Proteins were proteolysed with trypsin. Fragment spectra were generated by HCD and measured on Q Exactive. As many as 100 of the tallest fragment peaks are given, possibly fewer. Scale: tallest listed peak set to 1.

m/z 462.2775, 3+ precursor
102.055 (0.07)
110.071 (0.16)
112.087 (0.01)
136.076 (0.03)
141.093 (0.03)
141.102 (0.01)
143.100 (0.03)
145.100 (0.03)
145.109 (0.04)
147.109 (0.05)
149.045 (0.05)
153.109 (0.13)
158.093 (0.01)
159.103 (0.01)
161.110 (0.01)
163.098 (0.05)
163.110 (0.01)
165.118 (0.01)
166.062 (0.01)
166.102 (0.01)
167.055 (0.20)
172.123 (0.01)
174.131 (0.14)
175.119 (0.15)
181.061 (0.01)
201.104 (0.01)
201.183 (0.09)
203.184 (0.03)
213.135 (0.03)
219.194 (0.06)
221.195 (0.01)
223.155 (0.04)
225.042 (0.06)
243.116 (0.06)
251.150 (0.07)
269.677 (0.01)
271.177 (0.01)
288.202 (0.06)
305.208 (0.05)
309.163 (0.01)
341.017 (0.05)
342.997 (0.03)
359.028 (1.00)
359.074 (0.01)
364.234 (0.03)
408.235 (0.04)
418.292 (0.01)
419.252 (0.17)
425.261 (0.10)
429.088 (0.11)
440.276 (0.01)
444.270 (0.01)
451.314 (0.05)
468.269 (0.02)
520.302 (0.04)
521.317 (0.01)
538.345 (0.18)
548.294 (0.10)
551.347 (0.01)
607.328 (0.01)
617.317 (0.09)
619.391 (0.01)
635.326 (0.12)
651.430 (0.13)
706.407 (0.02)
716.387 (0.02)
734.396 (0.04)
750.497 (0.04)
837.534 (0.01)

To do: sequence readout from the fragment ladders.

Since the precursor at m/z 462.2775 has charge 3+, its neutral mass is 1383.811 Da.

From a start of water plus a proton (19.018), the y ions read from the C-terminal end:
y1 175.119: +156.101 = R
y2 288.202: +113.083 = L/I
y3 425.261: +137.059 = H
y4 538.345: +113.084 = L/I
y5 651.430: +113.085 = L/I
y6 750.497: +99.067 = V
y7 837.534: +87.037 = S
Whole peptide (MH+) minus the last y ion: 547.28 = a gap that may be D + Q, or E + N, after taking off the terminal +304.21 (this step gives no order)

Series: b; read from: N-terminus; start: a proton (1.007):
b1 419.252: +418.245 = N with the terminal +304.21
b2 548.294: +129.042 = E
b3 635.326: +87.032 = S
b4 734.396: +99.070 = V

matched_peptide = (itraq8)-NESVILHLR; calculated_mass = 1383.814 Da. Note that the steps do not separate L from I.

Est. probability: 99%
Assignments:
mz,ion
102.055,imm(E)
110.071,imm(H)
112.087,imm(R-NH3)
158.093,y1-NH3
175.119,y1
213.135,y3²⁺
269.677,y4²⁺
271.177,y2-NH3
288.202,y2
364.234,internal ILH
408.235,y3-NH3
419.252,b1
425.261,y3
520.302,a2
521.317,y4-NH3
538.345,y4
548.294,b2
607.328,a3
617.317,b3-H2O
635.326,b3
651.430,y5
706.407,a4
716.387,b4-H2O
734.396,b4
750.497,y6
837.534,y7